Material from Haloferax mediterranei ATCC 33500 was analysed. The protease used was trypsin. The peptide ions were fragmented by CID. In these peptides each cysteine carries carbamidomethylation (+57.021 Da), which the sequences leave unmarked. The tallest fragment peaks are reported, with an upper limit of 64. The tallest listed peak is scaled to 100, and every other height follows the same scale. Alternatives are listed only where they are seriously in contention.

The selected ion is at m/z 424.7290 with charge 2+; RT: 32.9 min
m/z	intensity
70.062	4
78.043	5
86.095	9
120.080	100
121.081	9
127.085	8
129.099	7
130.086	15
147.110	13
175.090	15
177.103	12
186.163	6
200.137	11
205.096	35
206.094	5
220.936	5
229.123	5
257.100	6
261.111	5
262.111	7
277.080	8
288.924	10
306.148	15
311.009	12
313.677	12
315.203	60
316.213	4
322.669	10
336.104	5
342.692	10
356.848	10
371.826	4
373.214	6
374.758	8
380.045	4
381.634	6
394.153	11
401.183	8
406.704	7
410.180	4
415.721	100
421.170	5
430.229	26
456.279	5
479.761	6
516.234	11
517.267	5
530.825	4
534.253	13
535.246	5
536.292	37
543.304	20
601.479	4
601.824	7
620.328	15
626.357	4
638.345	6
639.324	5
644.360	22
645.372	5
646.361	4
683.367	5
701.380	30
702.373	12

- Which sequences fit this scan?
  FGTIDPAK 0.99

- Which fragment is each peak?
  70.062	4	imm P
78.043	5	none
86.095	9	imm L/I
120.080	100	imm F
121.081	9	none
127.085	8	none
129.099	7	none
130.086	15	y1-NH3
147.110	13	y1
175.090	15	none
177.103	12	a2
186.163	6	none
200.137	11	y2-H2O
205.096	35	b2
206.094	5	none
220.936	5	none
229.123	5	none
257.100	6	none
261.111	5	none
262.111	7	none
277.080	8	none
288.924	10	none
306.148	15	b3
311.009	12	none
313.677	12	y6-H2O++
315.203	60	y3
316.213	4	none
322.669	10	none
336.104	5	none
342.692	10	none
356.848	10	none
371.826	4	none
373.214	6	none
374.758	8	none
380.045	4	none
381.634	6	none
394.153	11	none
401.183	8	none
406.704	7	none
410.180	4	none
415.721	100	prec-H2O++
421.170	5	none
430.229	26	y4
456.279	5	none
479.761	6	none
516.234	11	none
517.267	5	none
530.825	4	none
534.253	13	b5
535.246	5	none
536.292	37	none
543.304	20	y5
601.479	4	none
601.824	7	none
620.328	15	none
626.357	4	y6-H2O
638.345	6	none
639.324	5	none
644.360	22	y6
645.372	5	none
646.361	4	none
683.367	5	y7-H2O
701.380	30	y7
702.373	12	none